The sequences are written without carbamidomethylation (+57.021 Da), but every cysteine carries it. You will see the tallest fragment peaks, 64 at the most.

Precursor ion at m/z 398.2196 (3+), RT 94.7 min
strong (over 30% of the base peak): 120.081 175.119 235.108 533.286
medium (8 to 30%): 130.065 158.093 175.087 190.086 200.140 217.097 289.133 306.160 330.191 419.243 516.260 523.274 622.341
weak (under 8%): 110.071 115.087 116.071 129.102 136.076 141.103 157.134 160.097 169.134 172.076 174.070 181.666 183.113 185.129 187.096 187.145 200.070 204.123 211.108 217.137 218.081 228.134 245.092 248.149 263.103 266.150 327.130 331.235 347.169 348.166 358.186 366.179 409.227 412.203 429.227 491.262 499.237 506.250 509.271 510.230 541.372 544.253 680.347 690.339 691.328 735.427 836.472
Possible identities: {"INETLVGGPHR": 0.99}
Formula: C51H85N17O16 | Monoisotopic mass: 1191.6360 Da | Error: +0.8 ppm | Matched intensity: 18% | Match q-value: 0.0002 | From protein: Carotenoid cleavage oxygenase (Rv0654, P9WPR5) | Protein positions: 382-392 | Species: Mycobacterium tuberculosis | Measured neutral mass: 1191.637 Da
Matched peaks: 175.12 is y_1, 409.23 is y_3, 523.27 is y_5, 622.34 is y_6, 735.43 is y_7, 836.47 is y_8, 228.13 is b_2, 158.09 is y_1-NH3, 506.25 is y_5-NH3, 211.11 is b_2-NH3, 200.14 is a_2, 110.07 is immonium H

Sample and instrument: The sample comes from Mycobacterium tuberculosis H37Rv. Digestion protease: trypsin. The instrument in this experiment was Orbitrap Eclipse.